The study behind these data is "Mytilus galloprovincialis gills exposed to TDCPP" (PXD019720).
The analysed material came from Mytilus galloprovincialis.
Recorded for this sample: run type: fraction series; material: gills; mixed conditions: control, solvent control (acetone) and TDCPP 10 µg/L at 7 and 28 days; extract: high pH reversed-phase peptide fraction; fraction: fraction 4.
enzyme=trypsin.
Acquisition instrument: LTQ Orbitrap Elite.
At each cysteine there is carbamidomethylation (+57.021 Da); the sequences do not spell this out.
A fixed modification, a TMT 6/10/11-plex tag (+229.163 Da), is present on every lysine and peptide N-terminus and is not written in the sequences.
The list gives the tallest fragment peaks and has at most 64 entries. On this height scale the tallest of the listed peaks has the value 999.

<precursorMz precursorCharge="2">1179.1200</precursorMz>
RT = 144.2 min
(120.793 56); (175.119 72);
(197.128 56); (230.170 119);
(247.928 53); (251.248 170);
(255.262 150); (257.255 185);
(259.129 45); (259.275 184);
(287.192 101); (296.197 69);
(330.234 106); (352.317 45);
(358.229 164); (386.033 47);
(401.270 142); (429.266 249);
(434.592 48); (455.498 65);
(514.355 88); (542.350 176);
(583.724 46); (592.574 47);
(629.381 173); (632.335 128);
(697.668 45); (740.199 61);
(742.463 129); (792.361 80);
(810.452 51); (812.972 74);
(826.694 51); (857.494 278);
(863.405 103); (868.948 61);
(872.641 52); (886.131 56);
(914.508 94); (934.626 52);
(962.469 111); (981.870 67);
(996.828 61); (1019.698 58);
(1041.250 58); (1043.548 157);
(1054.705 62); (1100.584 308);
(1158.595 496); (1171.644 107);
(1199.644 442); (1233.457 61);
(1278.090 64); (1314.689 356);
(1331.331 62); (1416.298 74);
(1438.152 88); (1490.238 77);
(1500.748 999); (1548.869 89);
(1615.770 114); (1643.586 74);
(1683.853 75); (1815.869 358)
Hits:
1. GAALSLDGEGVPVVACPSTATR 0.99
PTMs: only the fixed ones
Theoretical neutral mass: 2356.2260 Da
Error: -0.2 ppm
Explained intensity: 65%
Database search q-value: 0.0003
Measured neutral mass: 2356.225 Da
Residues whose order the peaks leave open: P12-V13, P17-T21
Fragment ions: y1 at 175.119, int VP at 197.128, tag ion at 230.170, b1 at 287.192, int VPV at 296.197, a2 at 330.234, b2 at 358.229, a3 at 401.270, b3 at 429.266, a4 at 514.355, b4 at 542.350, b5 at 629.381, y6 at 632.335, b6 at 742.463, y7 at 792.361, b7 at 857.494, y8 at 863.405, b8 at 914.508, y9 at 962.469, b9 at 1043.548, b10 at 1100.584, y11 at 1158.595, a11 at 1171.644, b11 at 1199.644, y13 at 1314.689, y15 at 1500.748, y16 at 1615.770